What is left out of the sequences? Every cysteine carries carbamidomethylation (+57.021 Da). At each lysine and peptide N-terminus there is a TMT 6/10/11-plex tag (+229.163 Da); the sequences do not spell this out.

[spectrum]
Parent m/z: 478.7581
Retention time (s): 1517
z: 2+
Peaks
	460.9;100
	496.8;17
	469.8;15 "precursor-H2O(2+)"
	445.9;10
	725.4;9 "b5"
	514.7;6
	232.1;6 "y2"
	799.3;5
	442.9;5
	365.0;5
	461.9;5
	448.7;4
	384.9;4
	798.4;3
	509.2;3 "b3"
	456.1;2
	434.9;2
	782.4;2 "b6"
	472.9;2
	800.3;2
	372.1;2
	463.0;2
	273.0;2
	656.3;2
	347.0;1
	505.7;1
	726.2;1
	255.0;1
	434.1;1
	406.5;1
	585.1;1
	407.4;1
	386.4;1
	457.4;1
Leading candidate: AAHSEGR (0.98)
PTMs: only the fixed ones
Error: -2.3 ppm
Intensity explained: 15%
Cleavages seen: 3 of 6
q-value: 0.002
Protein's organism: Rattus norvegicus

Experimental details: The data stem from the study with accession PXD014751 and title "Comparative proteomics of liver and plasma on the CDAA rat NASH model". organism=Rattus norvegicus. Conditions of this sample: strain: Han Wistar (RjHan:WI); time: 12 weeks on diet; diet: CDAA and CSAA animals mixed in one TMT plex. Proteins were cut into peptides with trypsin. Precursors were fragmented using CID; instrument: Orbitrap Fusion Lumos. Fragment masses are of low resolution, good to about 0.5 m/z.